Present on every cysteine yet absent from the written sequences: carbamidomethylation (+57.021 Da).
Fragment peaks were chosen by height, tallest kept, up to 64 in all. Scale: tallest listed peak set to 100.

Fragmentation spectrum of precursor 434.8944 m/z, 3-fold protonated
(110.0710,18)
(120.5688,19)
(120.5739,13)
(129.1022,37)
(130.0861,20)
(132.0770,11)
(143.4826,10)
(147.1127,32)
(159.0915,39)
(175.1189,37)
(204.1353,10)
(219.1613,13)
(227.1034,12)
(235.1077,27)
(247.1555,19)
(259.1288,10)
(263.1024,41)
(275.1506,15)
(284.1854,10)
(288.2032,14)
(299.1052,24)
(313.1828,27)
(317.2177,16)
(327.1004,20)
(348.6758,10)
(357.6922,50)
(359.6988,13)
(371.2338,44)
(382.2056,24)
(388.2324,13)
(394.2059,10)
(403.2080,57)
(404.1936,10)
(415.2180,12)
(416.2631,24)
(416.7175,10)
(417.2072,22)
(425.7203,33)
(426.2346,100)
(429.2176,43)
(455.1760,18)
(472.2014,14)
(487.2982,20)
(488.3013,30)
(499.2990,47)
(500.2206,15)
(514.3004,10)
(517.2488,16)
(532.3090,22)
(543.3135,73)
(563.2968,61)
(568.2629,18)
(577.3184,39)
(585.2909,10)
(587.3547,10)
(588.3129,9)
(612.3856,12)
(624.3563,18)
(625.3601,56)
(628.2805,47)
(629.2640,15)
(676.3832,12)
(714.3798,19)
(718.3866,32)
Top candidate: K[+42.0106]DEGIWEQKK (20%); [+42.0106]-KDEGIWEQKK (5%)
Peak assignments for the first candidate: 429.2176 precursor-NH3(3+); 159.0915 imm. W; 129.1022 y1-H2O; 147.1127 y1; 718.3866 y5; 532.3090 y4; 130.0861 y1-NH3; 455.1760 b4-NH3; 568.2629 b5-NH3; 472.2014 b4; 359.6988 y5(2+); 514.3004 y4-H2O; 585.2909 b5

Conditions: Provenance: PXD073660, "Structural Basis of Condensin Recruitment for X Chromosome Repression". Species: Caenorhabditis elegans. Digestion of the proteins employed trypsin. Data were collected on Orbitrap Ascend.